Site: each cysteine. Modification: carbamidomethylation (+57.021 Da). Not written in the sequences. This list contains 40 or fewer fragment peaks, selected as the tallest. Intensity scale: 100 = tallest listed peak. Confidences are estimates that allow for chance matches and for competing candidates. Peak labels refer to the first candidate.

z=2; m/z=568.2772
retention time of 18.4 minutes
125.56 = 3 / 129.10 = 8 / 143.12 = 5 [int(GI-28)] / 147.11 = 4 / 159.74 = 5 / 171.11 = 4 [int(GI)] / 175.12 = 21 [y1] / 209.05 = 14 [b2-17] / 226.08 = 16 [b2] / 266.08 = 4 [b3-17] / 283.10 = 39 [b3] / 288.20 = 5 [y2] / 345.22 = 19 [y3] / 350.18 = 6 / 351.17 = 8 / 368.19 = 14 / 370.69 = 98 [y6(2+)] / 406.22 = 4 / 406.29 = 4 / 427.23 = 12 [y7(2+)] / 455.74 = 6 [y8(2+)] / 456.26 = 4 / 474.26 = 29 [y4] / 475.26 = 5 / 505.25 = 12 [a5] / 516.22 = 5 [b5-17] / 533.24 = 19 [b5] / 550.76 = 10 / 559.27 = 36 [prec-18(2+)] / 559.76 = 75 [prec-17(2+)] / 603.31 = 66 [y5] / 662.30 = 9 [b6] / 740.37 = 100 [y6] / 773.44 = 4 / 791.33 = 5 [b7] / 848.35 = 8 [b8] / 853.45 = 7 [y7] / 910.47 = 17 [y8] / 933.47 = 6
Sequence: (pyro)-QNGIHEEGIR 0.99
Modified residues: cyclisation to pyroglutamate on the N-terminus; Monoisotopic mass: 1134.5418 Da; Error: -1.7 ppm; Matched intensity: 88%; Backbone bonds with an ion: 8 of 9; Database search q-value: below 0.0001; Protein: Ran GTPase-activating protein 2 (ran-2, P34342); Protein's organism: Caenorhabditis elegans; Order not fixed by the main ion series: Q1-N2

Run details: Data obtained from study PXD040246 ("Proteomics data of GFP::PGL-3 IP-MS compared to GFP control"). The sample material stems from Caenorhabditis elegans. Recorded for this sample: material: embryos; treatment: heat stress (26 °C); extract: GFP-Trap immunoprecipitation. Protease for the digest: trypsin. Recorded with HCD fragmentation (instrument: Orbitrap Exploris 480).